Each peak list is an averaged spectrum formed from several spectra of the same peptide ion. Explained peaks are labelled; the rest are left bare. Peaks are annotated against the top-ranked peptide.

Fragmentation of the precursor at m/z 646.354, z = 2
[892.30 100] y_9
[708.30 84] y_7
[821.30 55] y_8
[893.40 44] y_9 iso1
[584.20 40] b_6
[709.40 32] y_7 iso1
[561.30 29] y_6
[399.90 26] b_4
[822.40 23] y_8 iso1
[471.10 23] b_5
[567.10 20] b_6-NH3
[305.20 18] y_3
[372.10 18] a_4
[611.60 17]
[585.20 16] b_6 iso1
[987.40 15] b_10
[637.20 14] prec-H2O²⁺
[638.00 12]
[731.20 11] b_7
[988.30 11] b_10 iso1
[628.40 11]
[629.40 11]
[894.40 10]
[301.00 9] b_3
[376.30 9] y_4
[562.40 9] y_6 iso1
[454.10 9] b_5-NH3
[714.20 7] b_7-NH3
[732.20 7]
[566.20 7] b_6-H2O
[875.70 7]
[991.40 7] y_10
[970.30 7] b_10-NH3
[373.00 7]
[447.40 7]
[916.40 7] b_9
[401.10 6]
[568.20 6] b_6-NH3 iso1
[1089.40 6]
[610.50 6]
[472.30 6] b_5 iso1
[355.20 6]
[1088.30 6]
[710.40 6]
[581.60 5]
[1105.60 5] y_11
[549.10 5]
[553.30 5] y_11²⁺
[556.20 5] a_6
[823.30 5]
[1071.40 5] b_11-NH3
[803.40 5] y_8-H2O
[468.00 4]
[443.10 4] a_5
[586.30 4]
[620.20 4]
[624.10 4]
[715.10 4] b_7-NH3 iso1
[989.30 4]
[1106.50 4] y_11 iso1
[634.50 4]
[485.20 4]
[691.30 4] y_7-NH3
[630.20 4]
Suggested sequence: VSNVAIFNAATGK
Certainty: very high, 99%
Molecular formula: C57H94N16O18
Calculated mass: 1290.6932 Da
Backbone bonds with an ion: 8 of 12
Order taken from the database: V1-S2, N8-A9, T11-K13

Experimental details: Source organism: Escherichia coli. Peptide fragmentation: CID. Fragment m/z values are accurate only to about 0.5.